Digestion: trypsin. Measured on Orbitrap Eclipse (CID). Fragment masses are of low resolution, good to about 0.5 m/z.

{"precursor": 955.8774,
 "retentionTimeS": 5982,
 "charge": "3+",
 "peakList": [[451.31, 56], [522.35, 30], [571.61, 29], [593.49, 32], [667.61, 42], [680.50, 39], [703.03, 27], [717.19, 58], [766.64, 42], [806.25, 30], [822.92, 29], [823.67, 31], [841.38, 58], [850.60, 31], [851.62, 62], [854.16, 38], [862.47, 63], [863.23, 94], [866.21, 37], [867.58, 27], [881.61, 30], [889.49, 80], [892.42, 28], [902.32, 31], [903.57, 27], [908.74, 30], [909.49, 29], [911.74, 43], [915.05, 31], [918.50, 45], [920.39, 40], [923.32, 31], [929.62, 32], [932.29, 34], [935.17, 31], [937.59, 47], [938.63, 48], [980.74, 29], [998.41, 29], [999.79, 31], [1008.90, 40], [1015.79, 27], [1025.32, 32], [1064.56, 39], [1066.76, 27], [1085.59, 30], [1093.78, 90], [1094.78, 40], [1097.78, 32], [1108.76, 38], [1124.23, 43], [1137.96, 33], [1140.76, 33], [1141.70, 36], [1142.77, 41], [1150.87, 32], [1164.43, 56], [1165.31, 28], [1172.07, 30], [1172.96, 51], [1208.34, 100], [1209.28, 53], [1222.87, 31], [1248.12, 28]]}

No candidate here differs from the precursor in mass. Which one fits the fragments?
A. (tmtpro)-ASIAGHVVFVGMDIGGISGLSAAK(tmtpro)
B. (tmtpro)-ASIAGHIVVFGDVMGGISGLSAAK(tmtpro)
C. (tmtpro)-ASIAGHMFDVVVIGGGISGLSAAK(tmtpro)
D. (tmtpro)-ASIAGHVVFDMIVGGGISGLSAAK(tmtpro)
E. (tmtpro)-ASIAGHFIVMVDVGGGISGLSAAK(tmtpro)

Answer C: (tmtpro)-ASIAGHMFDVVVIGGGISGLSAAK(tmtpro). The b and y ions that match come to 14 for A, 14 for B, 18 for C, 16 for D and 15 for E.

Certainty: 99%
Peak labels: 451.31 [y_1], 522.35 [y_2], 593.49 [y_3], 680.50 [y_4], 766.64 [b_12 2+], 822.92 [b_13 2+], 841.38 [b_6], 850.60 [y_6], 851.62 [b_14 2+], 908.74 [b_16 2+], 937.59 [y_7], 1008.90 [b_18 2+], 1093.78 [b_20 2+], 1172.96 [b_22 2+], 1208.34 [b_23 2+]